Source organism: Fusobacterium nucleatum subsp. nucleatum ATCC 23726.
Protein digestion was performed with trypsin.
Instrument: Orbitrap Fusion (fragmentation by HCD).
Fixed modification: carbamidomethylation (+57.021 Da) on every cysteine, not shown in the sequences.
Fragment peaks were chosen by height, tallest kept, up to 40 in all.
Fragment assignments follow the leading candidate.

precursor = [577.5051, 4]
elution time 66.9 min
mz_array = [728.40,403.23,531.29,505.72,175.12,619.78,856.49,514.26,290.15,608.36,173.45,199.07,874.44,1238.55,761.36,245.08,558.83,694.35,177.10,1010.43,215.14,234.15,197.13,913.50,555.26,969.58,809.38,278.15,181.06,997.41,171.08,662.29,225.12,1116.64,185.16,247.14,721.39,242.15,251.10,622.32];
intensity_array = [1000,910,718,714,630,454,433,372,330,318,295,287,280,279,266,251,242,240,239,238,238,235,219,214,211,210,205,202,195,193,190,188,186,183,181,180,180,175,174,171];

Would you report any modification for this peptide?
None.

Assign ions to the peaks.
| m/z | ion |
|---|---|
| 175.12 | y1 |
| 290.15 | y2 |
| 403.23 | y3 |
| 531.29 | y4 |
| 694.35 | y5 |
| 809.38 | y6 |
| 242.15 | b2 |
| 1010.43 | b8 |
| 505.72 | b8^2 |
| 555.26 | b9^2 |
| 1238.55 | b10 |
| 619.78 | b10^2 |
| 514.26 | y4-NH3 |
| 225.12 | b2-NH3 |
| 245.08 | internal ED |

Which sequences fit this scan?
LQHTDHYDVEMEDYQIDR
Confidence in the match: 0.99

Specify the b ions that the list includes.
b2, b8, b9 and b10.